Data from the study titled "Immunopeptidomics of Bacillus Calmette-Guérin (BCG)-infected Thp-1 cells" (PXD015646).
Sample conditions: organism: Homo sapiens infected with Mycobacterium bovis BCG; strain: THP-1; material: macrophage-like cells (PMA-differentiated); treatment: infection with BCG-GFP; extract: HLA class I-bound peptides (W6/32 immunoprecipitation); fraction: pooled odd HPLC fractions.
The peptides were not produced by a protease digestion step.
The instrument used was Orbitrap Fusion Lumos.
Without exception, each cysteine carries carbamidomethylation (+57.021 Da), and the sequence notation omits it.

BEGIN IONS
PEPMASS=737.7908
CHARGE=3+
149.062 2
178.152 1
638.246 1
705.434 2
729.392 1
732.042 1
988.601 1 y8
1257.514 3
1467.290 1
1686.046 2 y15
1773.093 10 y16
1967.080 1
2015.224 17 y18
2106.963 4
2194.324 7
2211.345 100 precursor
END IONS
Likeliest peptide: PVNKSGGKAKKKKWSKGKVR (0.60)
Measured neutral mass: 2210.351 Da